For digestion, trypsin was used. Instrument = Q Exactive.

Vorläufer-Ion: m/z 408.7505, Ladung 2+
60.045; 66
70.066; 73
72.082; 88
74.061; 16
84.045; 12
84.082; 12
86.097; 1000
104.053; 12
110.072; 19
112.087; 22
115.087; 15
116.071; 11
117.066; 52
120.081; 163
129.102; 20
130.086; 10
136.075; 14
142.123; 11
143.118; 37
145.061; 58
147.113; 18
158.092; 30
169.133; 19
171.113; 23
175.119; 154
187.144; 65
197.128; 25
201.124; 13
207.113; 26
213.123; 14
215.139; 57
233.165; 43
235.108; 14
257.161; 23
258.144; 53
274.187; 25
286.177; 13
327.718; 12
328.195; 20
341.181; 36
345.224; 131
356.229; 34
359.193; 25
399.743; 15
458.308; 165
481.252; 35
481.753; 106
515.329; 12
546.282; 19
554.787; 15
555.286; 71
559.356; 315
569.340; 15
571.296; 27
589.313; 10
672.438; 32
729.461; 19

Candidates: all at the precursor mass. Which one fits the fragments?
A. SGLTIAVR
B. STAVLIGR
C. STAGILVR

SGLTIAVR, candidate A.

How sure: 0.99
Annotated peaks: 175.119 y1+; 274.187 y2+; 345.224 y3+; 458.308 y4+; 559.356 y5+; 672.438 y6+; 729.461 y7+; 145.061 b2+; 258.144 b3+; 359.193 b4+; 158.092 y1-NH3+; 257.161 y2-NH3+; 328.195 y3-NH3+; 327.718 y6-H2O++; 356.229 y7-H2O++; 341.181 b4-H2O+; 60.045 a1+; 117.066 a2+; 399.743 p-H2O++; 143.118 GL-CO internal; 171.113 GL internal; 187.144 LT-CO internal; 197.128 LT-H2O internal; 215.139 LT internal; 286.177 TIA internal; 72.082 imm. V; 74.061 imm. T; 86.097 imm. L/I; 112.087 imm. R-NH3